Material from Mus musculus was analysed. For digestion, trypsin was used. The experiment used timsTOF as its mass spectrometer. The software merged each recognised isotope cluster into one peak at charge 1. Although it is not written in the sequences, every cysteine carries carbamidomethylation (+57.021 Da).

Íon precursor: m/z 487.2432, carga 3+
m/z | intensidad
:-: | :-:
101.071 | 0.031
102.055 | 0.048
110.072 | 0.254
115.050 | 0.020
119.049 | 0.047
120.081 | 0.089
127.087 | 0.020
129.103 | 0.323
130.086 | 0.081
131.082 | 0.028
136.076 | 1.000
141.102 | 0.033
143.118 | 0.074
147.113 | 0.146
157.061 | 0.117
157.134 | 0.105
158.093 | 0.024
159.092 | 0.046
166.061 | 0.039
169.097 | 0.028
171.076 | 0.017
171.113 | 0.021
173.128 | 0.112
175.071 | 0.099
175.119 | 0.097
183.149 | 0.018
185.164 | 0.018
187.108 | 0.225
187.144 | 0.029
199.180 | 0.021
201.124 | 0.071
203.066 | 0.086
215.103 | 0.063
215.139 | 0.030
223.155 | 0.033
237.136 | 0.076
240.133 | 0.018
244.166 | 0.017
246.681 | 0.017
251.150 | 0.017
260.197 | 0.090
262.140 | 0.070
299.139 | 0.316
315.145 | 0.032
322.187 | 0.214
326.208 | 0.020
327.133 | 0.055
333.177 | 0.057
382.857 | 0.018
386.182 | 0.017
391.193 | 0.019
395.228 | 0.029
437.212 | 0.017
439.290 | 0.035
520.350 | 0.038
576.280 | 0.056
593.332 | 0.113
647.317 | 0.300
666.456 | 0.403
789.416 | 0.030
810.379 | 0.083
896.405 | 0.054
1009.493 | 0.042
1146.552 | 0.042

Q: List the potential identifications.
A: DVVHIDSEKDFR (confidence 0.99)

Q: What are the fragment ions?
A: y1 175.12, y2 322.19, y3 437.21, y6²⁺ 391.19, y7 896.41, y8 1009.49, y9 1146.55, y9³⁺ 382.86, b2 215.10, y1-NH3 158.09, a2 187.11, E immonium 102.06, H immonium 110.07, F immonium 120.08